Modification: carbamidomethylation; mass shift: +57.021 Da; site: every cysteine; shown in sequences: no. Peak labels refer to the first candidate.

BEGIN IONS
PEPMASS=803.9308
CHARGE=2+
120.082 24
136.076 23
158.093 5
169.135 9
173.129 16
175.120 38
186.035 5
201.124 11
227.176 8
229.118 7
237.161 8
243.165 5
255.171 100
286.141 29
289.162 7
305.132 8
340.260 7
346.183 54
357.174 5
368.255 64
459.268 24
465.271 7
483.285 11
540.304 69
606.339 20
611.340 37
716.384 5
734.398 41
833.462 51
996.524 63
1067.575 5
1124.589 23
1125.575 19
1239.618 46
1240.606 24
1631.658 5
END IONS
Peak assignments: y1 +R 175.120 | y2 +N 289.162 | y3 +G 346.183 | y4 +L 459.268 | y5 +F 606.339 | y6 +Q 734.398 | y7 +V 833.462 | y8 +Y 996.524 | y9 +A 1067.575 | y10 +G 1124.589 | y11 +D 1239.618 | b2 +(+27.99)-LL 255.171 | b3 +I 368.255 | b4 +D 483.285 | b5 +G 540.304 | b6 +A 611.340 | y1-NH3 158.093 | b2-H2O 237.161 | b4-H2O 465.271 | a2 227.176 | a3 340.260 | int(ID-CO) 201.124 | int(ID) 229.118 | int(IDG) 286.141 | imm. F 120.082 | imm. Y 136.076
Assignment: (+27.99)-LLIDGAYVQFLGNR
Reliability: 0.90
Modifications: formylation on the N-terminus; Monoisotopic mass: 1605.8515 Da; Precursor mass error: -2.8 ppm; Protein: Uncharacterized protein (SMACR_05514, A0A8S8ZXK1); Neutral mass: 1605.847 Da; Stretches of unproven order: L1-L2

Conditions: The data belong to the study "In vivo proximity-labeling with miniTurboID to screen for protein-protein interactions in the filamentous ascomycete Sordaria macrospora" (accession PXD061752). Source species: Sordaria macrospora. Recorded for this sample: material: mycelium, biotin affinity-enriched proteins; medium: Biomalt maize medium. Cleavage enzyme: trypsin. Instrument for these spectra: Q Exactive HF. Fragment m/z values are singly charged equivalents where a charge could be assigned, and as recorded otherwise.